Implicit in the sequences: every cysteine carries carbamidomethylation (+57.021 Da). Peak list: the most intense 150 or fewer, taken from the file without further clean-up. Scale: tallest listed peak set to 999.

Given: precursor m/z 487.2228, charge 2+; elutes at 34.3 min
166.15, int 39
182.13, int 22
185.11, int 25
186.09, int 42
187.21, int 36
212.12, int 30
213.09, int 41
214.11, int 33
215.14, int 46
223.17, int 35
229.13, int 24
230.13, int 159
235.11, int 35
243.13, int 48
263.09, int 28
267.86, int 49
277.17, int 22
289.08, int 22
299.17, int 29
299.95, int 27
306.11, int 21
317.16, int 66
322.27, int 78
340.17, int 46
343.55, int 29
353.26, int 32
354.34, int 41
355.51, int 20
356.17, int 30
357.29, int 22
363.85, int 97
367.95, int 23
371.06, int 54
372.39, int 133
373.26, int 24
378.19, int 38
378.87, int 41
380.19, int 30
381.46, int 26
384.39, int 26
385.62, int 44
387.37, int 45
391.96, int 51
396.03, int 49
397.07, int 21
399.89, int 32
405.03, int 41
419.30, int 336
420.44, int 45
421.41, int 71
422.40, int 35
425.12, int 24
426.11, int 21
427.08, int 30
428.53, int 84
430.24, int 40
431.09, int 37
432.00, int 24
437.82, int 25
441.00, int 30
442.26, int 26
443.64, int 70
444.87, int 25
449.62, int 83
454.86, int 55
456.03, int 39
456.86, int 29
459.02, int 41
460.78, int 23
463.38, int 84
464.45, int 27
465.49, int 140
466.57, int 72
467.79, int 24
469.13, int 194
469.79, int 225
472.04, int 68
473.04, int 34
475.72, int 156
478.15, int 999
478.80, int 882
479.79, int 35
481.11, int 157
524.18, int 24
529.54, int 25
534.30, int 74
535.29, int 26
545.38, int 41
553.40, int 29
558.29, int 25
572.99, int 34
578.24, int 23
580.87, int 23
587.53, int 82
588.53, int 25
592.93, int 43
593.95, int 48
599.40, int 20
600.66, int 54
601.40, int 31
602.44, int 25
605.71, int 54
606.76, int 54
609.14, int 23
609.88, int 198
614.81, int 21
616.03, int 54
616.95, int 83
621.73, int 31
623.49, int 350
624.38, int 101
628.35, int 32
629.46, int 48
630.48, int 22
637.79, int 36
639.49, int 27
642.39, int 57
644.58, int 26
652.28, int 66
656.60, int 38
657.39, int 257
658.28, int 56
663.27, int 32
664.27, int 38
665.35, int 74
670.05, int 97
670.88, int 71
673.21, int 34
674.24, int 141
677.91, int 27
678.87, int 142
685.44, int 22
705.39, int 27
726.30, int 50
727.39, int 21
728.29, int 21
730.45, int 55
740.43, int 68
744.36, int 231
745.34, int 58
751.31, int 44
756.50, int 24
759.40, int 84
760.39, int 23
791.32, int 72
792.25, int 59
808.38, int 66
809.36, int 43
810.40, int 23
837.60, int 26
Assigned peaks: 478.15 = parent-H2O++ | 657.39 = y6+ | 744.36 = y7+ | 230.13 = b2+ | 363.85 = y7-H2O++ | 322.27 = y3+ | 317.16 = b3+ | 808.38 = b8+ | 652.28 = b6+ | 745.34 = y7+ isotope | 658.28 = y6+ isotope | 809.36 = b8+ isotope | 213.09 = b2-NH3+ | 166.15 = y1+ | 223.17 = y2+
Match: DNSPTHVGF
ID confidence: secure
PTMs: none
Precursor mass error: +1.0 ppm
Intensity explained: 22%
From protein: Cubilin (CUBN, O60494)
Position in protein: 2319-2327
Termini: one end was not made by the enzyme

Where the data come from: The sample was prepared from Homo sapiens. Recorded for this sample: method: Orbitrap Fusion Lumos, chymotrypsin digest, CID. Digestion of the proteins employed chymotrypsin. The experiment used CID for fragmentation. Fragments were measured at unit resolution, so match them within 0.5 m/z.